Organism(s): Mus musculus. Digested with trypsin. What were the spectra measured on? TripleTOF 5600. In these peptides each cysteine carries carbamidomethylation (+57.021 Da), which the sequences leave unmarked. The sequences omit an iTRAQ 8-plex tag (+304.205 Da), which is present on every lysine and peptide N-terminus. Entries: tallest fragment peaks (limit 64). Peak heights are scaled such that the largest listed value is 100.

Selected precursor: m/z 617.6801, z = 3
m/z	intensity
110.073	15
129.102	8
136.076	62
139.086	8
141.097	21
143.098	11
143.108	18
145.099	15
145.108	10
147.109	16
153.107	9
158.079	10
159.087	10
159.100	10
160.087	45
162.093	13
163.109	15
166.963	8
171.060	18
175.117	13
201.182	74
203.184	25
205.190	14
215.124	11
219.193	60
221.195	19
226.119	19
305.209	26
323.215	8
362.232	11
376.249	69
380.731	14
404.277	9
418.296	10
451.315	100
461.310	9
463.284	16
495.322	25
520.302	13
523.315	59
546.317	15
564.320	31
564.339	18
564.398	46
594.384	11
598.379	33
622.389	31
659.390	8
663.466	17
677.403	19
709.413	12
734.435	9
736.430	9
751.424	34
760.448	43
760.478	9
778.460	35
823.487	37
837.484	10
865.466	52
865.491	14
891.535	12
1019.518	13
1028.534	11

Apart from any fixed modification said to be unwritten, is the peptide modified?
Negative.

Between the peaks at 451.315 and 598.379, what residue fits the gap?
The observed gap, 147.064, agrees with the residue mass of phenylalanine (F), 147.068.

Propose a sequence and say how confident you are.
AFVENYPQFK
Confidence: very high
Not ruled out: none found

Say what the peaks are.
451.315 y1
376.249 b1
136.076 imm. Y
523.315 b2
865.466 b5
823.487 y4
751.424 b4
598.379 y2
622.389 b3
305.209 intact tag
495.322 a2
709.413 y3-NH3
594.384 a3
1028.534 b6

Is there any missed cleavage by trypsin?
None were missed.

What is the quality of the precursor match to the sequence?
-0.2 ppm, based on a calculated m/z of 617.6802.

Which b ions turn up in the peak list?
b1, b2, b3, b4, b5 and b6.

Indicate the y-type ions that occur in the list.
y1, y2 and y4.